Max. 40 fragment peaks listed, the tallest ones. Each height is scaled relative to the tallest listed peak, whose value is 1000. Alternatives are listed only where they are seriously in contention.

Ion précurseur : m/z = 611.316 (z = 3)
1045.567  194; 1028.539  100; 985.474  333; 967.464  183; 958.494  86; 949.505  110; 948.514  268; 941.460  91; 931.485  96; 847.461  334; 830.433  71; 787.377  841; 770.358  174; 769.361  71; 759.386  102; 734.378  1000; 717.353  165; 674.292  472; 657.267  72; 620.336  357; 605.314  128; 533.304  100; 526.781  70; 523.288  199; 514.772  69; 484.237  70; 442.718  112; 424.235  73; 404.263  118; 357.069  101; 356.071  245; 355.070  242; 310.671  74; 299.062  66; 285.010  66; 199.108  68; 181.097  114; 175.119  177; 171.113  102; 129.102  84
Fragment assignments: 171.113 int PT-CO, 175.119 y1, 181.097 int PT-H2O, 199.108 int PT, 310.671 y5^2, 404.263 y3, 424.235 y7^2, 442.718 b7^2, 484.237 b8-H2O^2, 514.772 y9-NH3^2, 523.288 y9^2, 533.304 y4, 605.314 prec-H2O^3, 620.336 y5, 657.267 b5-NH3, 674.292 b5, 717.353 y6-NH3, 734.378 y6, 759.386 a6, 769.361 b6-H2O, 770.358 b6-NH3, 787.377 b6, 830.433 y7-NH3, 847.461 y7, 931.485 y8-NH3, 948.514 y8, 967.464 b8-H2O, 985.474 b8, 1028.539 y9-NH3, 1045.567 y9
Assignment: QMREELPTINSETKR
Est. probability: 99%
Modified residues: none
Molecular formula: C75H130N24O27S
Theoretical neutral mass: 1830.9258 Da
Backbone bonds with an ion: 9 of 14
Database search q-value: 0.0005
Precursor neutral mass: 1830.926 Da
Order taken from the database: Q1-E5, T13-K14

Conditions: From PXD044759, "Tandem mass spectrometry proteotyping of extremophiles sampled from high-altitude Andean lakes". Sample details: organism: unclassified Chromatiaceae bacterium; strain: isolate SS13; material: cells. The digestion used trypsin. Instrument used: Q Exactive HF.